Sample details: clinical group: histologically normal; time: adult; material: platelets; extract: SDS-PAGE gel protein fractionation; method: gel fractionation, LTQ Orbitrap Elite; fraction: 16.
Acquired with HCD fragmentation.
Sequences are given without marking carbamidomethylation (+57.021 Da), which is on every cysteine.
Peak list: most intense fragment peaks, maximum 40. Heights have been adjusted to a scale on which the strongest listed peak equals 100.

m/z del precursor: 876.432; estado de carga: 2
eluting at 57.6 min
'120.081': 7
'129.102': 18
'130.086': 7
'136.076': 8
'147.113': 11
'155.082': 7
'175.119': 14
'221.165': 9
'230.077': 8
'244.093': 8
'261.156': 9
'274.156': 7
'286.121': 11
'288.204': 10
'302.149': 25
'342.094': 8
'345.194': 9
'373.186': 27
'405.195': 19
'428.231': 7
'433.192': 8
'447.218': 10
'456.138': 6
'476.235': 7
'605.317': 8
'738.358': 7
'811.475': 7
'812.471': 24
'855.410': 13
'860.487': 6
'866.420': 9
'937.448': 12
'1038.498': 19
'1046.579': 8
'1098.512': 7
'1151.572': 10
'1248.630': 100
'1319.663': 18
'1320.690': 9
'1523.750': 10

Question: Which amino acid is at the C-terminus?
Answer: That is arginine (R).

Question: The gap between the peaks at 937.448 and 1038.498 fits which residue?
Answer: Taking the difference yields 101.050, in agreement with threonine (T), residue mass 101.048.

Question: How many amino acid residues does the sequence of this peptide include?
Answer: 16 residues long.

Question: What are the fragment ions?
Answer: {"y1 +R": 175.119, "y6": 738.358, "y7 +Q": 866.420, "y8 +A": 937.448, "y9 +T": 1038.498, "y10 +L": 1151.572, "y11 +P": 1248.630, "y12 +A": 1319.663, "y14 +GF": 1523.750, "b3 +MPG": 286.121, "b4 +F": 433.192, "a4": 405.195, "internal PG": 155.082, "internal PGF": 302.149, "internal PGFA": 373.186, "imm(F)": 120.081, "imm(Y)": 136.076}

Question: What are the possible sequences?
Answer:
#1 MPGFAPLTAQGSQQYR 99%

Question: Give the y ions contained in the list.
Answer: y1, y6, y7, y8, y9, y10, y11, y12 and y14.

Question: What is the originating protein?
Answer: Tubulin beta-1 chain (TUBB1, Q9H4B7), residues 267 to 282.

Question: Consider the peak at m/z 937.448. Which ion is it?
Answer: The ion y8 gives the peak at m/z 937.448; it corresponds to the last 8 residues (AQGSQQYR), charge 1+.

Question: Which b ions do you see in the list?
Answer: b3 and b4.